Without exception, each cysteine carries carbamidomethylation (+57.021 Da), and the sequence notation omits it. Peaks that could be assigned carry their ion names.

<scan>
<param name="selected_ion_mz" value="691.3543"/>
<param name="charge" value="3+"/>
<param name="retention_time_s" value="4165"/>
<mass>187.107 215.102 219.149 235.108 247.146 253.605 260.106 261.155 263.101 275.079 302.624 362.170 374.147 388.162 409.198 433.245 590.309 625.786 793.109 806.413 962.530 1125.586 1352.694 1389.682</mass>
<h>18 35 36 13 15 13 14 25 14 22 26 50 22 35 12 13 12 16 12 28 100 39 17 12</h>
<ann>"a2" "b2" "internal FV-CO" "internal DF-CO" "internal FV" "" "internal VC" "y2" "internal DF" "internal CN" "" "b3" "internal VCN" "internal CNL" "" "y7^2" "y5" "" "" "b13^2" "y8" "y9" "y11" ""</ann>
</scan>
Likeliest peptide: VDFVVCNLYPFKETVNK
How sure: firm, 99%
Formula: C96H146N22O27S
Bond coverage: 9 of 16
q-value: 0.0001
Protein match: MGS-like domain-containing protein (ASPBRDRAFT_44222, A0A1L9UI06)
Location: 96-112
Neutral mass: 2071.041 Da

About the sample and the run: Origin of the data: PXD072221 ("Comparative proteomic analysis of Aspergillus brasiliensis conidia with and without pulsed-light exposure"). Sample origin: Aspergillus brasiliensis CBS 101740. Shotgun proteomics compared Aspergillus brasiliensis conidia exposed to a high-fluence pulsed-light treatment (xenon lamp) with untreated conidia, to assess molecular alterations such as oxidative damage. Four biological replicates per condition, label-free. Sample conditions: strain: CBS 101740; material: conidia; treatment: untreated control; dose: 0 J/cm2. Peptides were generated by digestion with trypsin. The instrument in this experiment was Q Exactive HF.